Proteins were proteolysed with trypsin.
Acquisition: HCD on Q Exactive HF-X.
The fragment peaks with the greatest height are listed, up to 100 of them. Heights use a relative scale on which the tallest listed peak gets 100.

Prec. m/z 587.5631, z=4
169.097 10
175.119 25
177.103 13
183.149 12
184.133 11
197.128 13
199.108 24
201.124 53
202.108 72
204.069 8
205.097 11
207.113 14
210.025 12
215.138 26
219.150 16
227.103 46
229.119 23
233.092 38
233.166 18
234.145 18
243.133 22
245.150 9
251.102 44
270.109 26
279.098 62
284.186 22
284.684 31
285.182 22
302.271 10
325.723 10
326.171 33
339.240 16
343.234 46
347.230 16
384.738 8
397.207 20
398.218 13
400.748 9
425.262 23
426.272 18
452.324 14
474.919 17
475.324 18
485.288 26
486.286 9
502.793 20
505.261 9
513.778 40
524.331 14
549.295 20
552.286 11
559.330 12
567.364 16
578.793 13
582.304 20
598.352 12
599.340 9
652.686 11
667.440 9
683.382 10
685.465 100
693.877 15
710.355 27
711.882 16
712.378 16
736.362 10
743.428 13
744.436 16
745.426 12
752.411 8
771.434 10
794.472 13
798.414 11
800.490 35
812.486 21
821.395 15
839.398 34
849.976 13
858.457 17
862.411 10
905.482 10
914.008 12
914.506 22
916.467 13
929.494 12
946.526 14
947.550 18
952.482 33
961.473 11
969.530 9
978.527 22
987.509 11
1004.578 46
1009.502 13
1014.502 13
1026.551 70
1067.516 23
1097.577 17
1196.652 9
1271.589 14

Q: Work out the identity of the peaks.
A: 234.145 [y2 +SK]; 347.230 [y3 +L]; 475.324 [y4 +K]; 685.465 [y6 +PL]; 343.234 [y6^2]; 800.490 [y7 +D]; 400.748 [y7^2]; 947.550 [y8 +F]; 1004.578 [y9 +G]; 502.793 [y9^2]; 559.330 [y10^2 +I]; 693.877 [y13^2 +PGD]; 743.428 [y14^2 +V]; 849.976 [y16^2 +GR]; 914.008 [y17^2 +Q]; 978.527 [y18^2 +E]; 652.686 [y18^3]; 279.098 [b2 +YD]; 862.411 [b7]; 961.473 [b8 +V]; 667.440 [y6-H2O]; 905.482 [y17-NH3^2]; 969.530 [y18-H2O^2]; 1026.551 [y19-NH3^2]; 251.102 [a2]; 270.109 [int. PGD]; 326.171 [int. DPL]; 339.240 [int. PLK]; 452.324 [int. PLKL]; 914.506 [y17^2 M+1]

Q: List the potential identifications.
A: YDIEQGRVPGDIGFDPLKLSK, 99%

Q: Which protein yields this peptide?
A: Light harvesting complex protein (LHCP33, D8LKC5), residues 147 to 167.